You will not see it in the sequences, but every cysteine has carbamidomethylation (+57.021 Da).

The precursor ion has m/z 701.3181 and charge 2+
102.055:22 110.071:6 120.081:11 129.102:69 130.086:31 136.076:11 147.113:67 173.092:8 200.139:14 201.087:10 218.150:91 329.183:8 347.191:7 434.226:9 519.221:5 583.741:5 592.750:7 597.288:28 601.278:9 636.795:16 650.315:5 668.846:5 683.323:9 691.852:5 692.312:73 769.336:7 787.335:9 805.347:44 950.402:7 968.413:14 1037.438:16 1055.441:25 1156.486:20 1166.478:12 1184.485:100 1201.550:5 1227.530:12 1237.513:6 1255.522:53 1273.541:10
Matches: {"EAFERGDYSEAK": "confident"}
Modified residues: none
Explained intensity: 96%
Bonds covered: 8 of 11
Source protein: Lipoprotein (DWX27_21285, A0AAQ0RQA5)
Location: 33-44
Organism: Bacteroides intestinalis
Measured neutral mass: 1400.622 Da
Labelled peaks: y1 147.11, y2 218.15, y3 347.19, y4 434.23, y5 597.29, y7 769.34, y10 1201.55, y10^2+ 601.28, y11^2+ 636.80, b2 201.09, b7 805.35, b8 968.41, b9 1055.44, b10 1184.49, b10^2+ 592.75, b11 1255.52, y1-H2O 129.10, y1-NH3 130.09, y2-H2O 200.14, y3-H2O 329.18, b7-H2O 787.34, b8-H2O 950.40, b9-H2O 1037.44, b9-H2O^2+ 519.22, b10-H2O 1166.48, b10-H2O^2+ 583.74, b11-H2O 1237.51, a1 102.06, a2 173.09, a10 1156.49, a11 1227.53, precursor-H2O^2+ 692.31, immonium F 120.08, immonium Y 136.08

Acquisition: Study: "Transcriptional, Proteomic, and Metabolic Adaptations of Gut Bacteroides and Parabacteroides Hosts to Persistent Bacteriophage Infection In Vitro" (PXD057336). Digestion was done with trypsin. Note that the data were acquired on Orbitrap Exploris 480 with HCD fragmentation.